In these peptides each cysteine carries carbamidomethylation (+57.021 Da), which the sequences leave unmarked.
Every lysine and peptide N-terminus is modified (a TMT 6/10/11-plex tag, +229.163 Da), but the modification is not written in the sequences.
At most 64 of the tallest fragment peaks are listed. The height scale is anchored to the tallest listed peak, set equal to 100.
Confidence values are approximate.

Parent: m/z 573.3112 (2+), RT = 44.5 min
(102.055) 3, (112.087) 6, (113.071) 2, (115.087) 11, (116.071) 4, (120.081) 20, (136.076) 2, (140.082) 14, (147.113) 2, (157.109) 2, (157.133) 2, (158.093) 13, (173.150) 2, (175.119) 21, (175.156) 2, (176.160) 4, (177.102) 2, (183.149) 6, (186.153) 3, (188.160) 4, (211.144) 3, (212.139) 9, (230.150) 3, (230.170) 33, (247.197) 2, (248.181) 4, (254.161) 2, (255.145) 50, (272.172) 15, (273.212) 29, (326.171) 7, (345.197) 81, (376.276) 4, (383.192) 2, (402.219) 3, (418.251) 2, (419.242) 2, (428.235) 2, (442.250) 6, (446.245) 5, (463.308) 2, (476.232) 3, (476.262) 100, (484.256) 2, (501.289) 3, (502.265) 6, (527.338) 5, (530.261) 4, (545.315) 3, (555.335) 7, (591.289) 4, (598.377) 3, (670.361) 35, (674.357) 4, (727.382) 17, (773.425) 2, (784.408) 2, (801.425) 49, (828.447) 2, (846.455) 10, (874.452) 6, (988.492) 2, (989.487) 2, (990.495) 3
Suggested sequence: DPLDGFPR
Match confidence: 0.99
PTMs: only the fixed ones
Chemical formula: C49[13C]4H81N12[15N]O15
Calculated mass: 1144.6080 Da
Mass error: -0.1 ppm
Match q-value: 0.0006
Protein's organism: Mus musculus
Measured neutral mass: 1144.608 Da
Order not fixed by the main ion series: none
Fragment annotation: 476.262 [y_4], 345.197 [b_1], 255.145 [y_2-NH3], 801.425 [y_7], 670.361 [b_4], 230.170 [cleaved tag], 175.119 [y_1], 120.081 [F immonium], 727.382 [b_5], 272.172 [y_2], 158.093 [y_1-NH3], 846.455 [a_6], 326.171 [internal PLD], 555.335 [b_3], 442.250 [b_2], 112.087 [R-NH3 immonium], 874.452 [b_6], 183.149 [internal PL-CO], 527.338 [a_3], 591.289 [y_5], 530.261 [internal PLDGF], 211.144 [internal PL], 157.109 [y_1-H2O], 383.192 [internal PLDG], 254.161 [y_2-H2O], 419.242 [y_3]

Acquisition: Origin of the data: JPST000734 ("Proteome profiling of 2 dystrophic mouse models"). The sample under study is from Mus musculus. Conditions of this sample: strain: C57BL/6 background; material: tibialis anterior muscle; health: mixed: healthy and Duchenne muscular dystrophy models; time: 80 weeks of age; multiplexed genotypes: wild type, mdx, mdx52 (3 mice each); fraction: IEF fraction 18. Cleaved with trypsin. MS2 spectra: HCD, acquired on Q Exactive.